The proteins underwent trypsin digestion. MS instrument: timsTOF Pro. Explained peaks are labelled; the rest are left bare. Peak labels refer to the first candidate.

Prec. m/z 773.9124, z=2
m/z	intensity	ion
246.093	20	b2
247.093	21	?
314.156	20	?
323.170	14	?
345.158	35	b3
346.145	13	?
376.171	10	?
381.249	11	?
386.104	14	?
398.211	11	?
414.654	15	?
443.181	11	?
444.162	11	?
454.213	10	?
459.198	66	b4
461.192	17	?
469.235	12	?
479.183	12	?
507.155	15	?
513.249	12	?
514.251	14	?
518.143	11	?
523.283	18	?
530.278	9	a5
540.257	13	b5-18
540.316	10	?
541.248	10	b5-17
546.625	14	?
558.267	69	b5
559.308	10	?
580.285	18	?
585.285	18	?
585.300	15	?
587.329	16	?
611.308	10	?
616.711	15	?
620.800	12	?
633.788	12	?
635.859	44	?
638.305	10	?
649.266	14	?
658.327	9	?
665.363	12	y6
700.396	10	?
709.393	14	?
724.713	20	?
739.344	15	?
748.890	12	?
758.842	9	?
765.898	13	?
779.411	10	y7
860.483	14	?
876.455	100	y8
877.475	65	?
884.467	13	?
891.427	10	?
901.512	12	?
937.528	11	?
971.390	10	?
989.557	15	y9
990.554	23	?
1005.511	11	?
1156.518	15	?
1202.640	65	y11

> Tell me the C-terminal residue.
Lysine [K].

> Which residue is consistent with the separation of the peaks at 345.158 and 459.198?
Gap: 114.040 | Match: asparagine (N) | Residue mass: 114.043

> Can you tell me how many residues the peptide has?
The peptide has 14 residues.

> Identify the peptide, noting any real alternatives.
NMVNVIPNSIGFNK (firm)